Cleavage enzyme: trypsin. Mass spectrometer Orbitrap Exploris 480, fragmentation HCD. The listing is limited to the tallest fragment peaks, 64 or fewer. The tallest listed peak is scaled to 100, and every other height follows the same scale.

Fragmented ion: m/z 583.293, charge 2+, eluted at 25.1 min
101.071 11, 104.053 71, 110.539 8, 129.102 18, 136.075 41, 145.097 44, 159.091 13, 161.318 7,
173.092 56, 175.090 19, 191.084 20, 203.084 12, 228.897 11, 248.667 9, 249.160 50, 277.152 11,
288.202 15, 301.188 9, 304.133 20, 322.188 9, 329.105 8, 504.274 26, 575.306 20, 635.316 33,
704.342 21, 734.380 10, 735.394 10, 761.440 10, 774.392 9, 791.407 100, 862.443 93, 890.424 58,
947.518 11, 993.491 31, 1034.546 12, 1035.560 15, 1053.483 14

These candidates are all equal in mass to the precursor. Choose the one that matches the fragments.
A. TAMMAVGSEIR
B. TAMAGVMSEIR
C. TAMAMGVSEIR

B: TAMAGVMSEIR. Per candidate, the matched b and y ions number 6 for A, 9 for B and 7 for C.

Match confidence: 0.90
Labelled peaks:
104.053: imm M
145.097: a2+
173.092: b2+
175.090: int. AM-CO
203.084: int. AM
288.202: y2+
304.133: b3+
504.274: y4+
635.316: y5+
734.380: y6+
791.407: y7+
862.443: y8+
993.491: y9+